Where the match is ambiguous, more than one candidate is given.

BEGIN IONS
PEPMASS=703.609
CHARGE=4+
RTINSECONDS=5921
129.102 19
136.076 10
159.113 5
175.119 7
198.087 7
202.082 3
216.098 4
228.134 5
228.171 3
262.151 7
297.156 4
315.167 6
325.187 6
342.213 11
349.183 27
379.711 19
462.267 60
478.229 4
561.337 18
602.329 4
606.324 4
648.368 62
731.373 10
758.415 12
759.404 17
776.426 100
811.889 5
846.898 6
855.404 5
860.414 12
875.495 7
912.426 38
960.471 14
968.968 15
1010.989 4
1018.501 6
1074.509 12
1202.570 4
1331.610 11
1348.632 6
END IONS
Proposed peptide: KVNPYEEVDQEKYSNLVQSVLSSR
Confidence: 99%
Modifications: none
Molecular formula: C122H195N33O43
Monoisotopic mass: 2810.4087 Da
Matched intensity: 91%
Protein: Mitochondrial genome maintenance exonuclease 1 (MGME1, Q9BQP7)
Residues: 40-63
Neutral mass: 2810.407 Da
Order not fixed by the main ion series: K1-V2, P4-Y5, V8-D9, K12-Y13
Fragment assignments:
  776.426 y7+
  648.368 y6+
  462.267 y4+
  912.426 b15++
  349.183 y3+
  379.711 y7-H2O++
  561.337 y5+
  759.404 y7-NH3+
  968.968 b16++
  860.414 b7+
  1074.509 b9+
  758.415 y7-H2O+
  1331.610 b11+
  342.213 b3+
  136.076 imm(Y)
  731.373 b6+
  175.119 y1+
  262.151 y2+
  198.087 int QS-H2O
  875.495 y8+
  846.898 b14-NH3++
  315.167 int SNL
  325.187 b3-NH3+
  1018.501 b17++
  228.134 int NL
  811.889 b13++
  855.404 b14++
  216.098 int QS
  478.229 int YSNL
  602.329 b5+
  297.156 int SNL-H2O
  1202.570 b10+
  228.171 b2+
  202.082 int SN

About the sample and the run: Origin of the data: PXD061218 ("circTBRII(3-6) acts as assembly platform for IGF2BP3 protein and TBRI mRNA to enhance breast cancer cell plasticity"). The sample is from Homo sapiens. Sample conditions: strain: MDA-MB-231; material: cell lysate; extract: RNA pull-down with biotinylated antisense probe, on-bead tryptic digest. Protease: trypsin. The instrument in this experiment was Orbitrap Exploris 480; ions were fragmented by HCD.